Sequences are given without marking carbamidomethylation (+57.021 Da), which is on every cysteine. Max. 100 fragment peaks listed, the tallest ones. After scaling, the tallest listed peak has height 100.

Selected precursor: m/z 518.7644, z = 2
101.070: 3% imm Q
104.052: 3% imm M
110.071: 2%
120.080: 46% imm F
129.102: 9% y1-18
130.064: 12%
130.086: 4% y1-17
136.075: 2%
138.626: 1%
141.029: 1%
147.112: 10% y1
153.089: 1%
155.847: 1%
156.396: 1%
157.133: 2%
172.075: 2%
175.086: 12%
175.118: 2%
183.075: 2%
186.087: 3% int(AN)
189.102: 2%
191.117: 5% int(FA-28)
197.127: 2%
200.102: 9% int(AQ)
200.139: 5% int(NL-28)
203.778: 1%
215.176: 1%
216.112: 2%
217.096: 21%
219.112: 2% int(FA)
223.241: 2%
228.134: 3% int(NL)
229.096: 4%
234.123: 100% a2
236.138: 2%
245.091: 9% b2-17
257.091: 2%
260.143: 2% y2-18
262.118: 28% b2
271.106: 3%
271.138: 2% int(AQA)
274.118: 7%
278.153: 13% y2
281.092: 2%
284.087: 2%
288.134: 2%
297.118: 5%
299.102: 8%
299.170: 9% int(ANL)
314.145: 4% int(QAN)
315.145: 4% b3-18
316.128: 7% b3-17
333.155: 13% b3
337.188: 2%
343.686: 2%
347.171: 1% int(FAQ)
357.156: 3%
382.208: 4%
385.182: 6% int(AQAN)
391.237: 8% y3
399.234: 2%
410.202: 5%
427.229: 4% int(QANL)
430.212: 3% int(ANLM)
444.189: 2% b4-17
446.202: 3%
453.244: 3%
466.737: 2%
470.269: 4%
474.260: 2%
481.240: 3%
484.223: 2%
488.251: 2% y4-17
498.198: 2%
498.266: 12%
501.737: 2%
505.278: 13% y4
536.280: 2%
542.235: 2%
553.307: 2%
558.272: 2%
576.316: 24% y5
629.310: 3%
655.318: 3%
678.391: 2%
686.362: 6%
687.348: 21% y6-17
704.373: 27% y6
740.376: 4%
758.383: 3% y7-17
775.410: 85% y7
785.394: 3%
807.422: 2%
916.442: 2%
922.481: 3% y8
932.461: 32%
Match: NFAQANLMK
Chance of being right: 0.99
Molecular formula: C45H73N13O13S
Theoretical neutral mass: 1035.5172 Da
Protein match: Tetratricopeptide TPR_2 repeat protein (Fjoh_2246, A5FHQ3)
Taxon: Flavobacterium johnsoniae
Precursor neutral mass: 1035.514 Da

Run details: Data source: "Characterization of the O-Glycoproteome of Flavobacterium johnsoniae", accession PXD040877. Material from Flavobacterium johnsoniae UW101 was analysed. Sample details: strain: UW101; extract: SDS-PAGE gel bands, trypsin digest. The enzyme used for digestion was trypsin. The peptides were measured on Orbitrap Fusion Lumos.